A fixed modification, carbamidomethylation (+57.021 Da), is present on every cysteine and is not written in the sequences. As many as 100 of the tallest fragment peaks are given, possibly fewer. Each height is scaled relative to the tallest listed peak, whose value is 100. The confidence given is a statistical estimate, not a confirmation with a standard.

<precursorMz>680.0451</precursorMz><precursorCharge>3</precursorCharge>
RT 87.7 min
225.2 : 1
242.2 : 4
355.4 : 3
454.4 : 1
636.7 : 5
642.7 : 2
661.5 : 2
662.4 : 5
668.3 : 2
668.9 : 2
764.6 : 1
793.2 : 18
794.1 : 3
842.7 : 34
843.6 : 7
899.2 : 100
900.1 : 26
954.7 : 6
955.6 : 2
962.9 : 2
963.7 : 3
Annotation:
m/z 242.2: b2
m/z 355.4: b3
m/z 454.4: b4
m/z 642.7: y17^3+
m/z 793.2: y14^2+
m/z 842.7: y15^2+
m/z 899.2: y16^2+
Rank 1: IQLVGDDLFVTNTSFLKK
Confidence: 90%
Modifications: none | Source protein: Enolase (eno, O51312) | Residues: 311-328 | Measured neutral mass: 2037.113 Da

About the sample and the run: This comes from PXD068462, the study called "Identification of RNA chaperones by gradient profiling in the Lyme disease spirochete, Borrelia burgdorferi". Organism of origin: Borreliella burgdorferi. Conditions of this sample: run type: fraction series; strain: B31-5A4; material: cell lysate; medium: BSK-II medium; extract: glycerol gradient 10-40% fraction; fraction: fraction 5. The digesting enzyme was trypsin. These are CID spectra acquired on LTQ Orbitrap Velos. Fragment m/z values are accurate only to about 0.5.